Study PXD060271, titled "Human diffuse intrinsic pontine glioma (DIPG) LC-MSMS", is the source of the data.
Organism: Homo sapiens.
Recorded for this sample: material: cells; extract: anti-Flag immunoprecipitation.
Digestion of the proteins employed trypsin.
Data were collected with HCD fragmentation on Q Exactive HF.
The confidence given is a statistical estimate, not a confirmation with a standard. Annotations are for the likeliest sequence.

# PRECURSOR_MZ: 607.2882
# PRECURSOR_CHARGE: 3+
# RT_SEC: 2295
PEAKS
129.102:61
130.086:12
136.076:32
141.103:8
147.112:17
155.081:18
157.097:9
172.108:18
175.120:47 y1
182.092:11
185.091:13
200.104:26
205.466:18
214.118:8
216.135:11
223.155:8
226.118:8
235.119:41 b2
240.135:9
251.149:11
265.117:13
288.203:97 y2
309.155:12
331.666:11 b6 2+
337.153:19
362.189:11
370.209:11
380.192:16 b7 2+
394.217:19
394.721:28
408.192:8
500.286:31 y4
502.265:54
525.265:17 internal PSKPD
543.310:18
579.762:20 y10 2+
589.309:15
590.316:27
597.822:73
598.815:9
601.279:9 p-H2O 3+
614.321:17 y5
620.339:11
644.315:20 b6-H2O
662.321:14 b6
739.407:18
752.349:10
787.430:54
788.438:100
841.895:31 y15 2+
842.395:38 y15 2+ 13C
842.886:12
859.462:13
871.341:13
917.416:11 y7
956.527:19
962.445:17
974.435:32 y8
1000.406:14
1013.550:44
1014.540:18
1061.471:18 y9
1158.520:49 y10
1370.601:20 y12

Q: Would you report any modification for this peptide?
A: Yes (methylation on E10 and carbamidomethylation on C11).

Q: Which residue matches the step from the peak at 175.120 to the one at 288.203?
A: The match is leucine or isoleucine (L/I): gap 113.083, residue mass 113.084.

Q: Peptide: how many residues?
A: It contains 16 residues.

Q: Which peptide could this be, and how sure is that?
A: HPSKPDPSGE[Methyl]C[Carbamidomethyl]NPDLR
Assignment confidence: 90%
Competing matches: none found

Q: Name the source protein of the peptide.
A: Histone-binding protein RBBP4 (RBBP4, Q09028), residues 157 to 172.

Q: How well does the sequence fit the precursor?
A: Computed m/z 607.2846, giving +6.0 ppm error.